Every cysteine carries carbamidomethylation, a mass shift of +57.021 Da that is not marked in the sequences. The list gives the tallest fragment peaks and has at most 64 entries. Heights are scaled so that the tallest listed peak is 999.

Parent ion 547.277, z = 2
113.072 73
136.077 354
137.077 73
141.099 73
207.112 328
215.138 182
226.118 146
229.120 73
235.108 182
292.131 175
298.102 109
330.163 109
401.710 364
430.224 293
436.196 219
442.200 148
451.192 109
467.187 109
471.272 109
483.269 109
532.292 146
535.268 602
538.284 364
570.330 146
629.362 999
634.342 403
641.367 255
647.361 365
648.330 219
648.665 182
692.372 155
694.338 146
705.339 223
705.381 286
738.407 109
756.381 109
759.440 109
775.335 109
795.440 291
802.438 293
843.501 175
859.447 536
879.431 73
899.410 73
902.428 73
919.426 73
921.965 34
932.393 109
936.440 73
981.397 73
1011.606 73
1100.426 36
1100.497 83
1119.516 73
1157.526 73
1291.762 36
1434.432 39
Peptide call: SFGPAVVM(ox)NR
Confidence: 0.99
Lower-ranked matches: none
Monoisotopic mass: 1092.5386 Da; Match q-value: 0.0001; Neutral mass: 1092.539 Da
Annotation:
mz,ion
436.20,y3
535.27,y4
634.34,y5
705.38,y6
802.44,y7
401.71,y7²⁺
859.45,y8
430.22,y8²⁺
235.11,b2
292.13,b3
919.43,b9
471.27,y4-CH4SO
442.20,b5-H2O
207.11,a2
226.12,internal-GPA

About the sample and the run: Derived from Sus scrofa domesticus. The proteins underwent trypsin digestion. The mass spectrometer used for acquisition was TripleTOF 5600.